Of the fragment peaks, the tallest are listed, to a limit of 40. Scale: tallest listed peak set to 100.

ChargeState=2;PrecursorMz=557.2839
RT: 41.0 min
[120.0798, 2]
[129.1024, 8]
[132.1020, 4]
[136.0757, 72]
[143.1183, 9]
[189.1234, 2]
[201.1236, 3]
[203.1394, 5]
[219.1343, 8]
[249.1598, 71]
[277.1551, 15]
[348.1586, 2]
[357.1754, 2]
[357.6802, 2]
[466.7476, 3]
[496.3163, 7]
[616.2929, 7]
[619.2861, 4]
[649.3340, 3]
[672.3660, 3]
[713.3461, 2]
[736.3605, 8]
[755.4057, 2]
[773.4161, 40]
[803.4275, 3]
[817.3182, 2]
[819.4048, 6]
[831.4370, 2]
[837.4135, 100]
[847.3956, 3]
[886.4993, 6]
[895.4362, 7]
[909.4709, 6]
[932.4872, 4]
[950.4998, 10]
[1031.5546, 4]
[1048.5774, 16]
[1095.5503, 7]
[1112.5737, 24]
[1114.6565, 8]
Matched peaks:
y2+ +TV: 219.1343
y6+: 736.3605
y7+ +T: 837.4135
y8+ +L: 950.4998
b2+ +YL: 277.1551
b5+ +TDR: 649.3340
b7+ +VM(ox): 895.4362
y2-H2O+: 201.1236
y3-H2O+: 348.1586
y6-CH4SO+: 672.3660
y7-CH4SO+: 773.4161
y7-H2O+: 819.4048
y8-CH4SO+: 886.4993
y8-H2O+: 932.4872
y8-H2O++: 466.7476
b7-CH4SO+: 831.4370
a2+: 249.1598
Imm-Y: 136.0757
Peptide: YLTDRVM(ox)TV (99%)
Mods: oxidation on M7 | Molecular formula: C48H80N12O16S | Theoretical neutral mass: 1112.5536 Da | Intensity explained: 74% | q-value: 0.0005 | Protein match: Histone deacetylase 3 (HDAC3, O15379) | Taxon: Homo sapiens | Neutral mass: 1112.553 Da
Looks chimeric with: KEETQPPVAL, charge 2, m/z 556.30; its peaks: y1+ 132.1020, y2+ 203.1394, y5+ 496.3163, b5+ 616.2929, b6+ 713.3461, b8+ 909.4709

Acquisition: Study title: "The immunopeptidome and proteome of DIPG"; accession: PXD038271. The specimen is from Homo sapiens. Immunopeptidomics of patient-derived diffuse intrinsic pontine glioma (DIPG) cell lines to find HLA class I-presented peptide targets for immunotherapy. Four HLA-A*02:01-positive cell lines were lysed and HLA complexes captured sequentially, first with the anti-HLA-A2 antibody BB7.2, then with the pan class I antibody W6/32, giving one run per antibody per line. Recorded for this sample: strain: SU-DIPG35; material: cultured cells; health: diffuse intrinsic pontine glioma; medium: tumor stem medium; extract: HLA-A2 peptide pull-down (BB7.2); method: Q Exactive Plus, nanoLC-MS/MS DDA. Proteolytic digestion was not part of the sample preparation.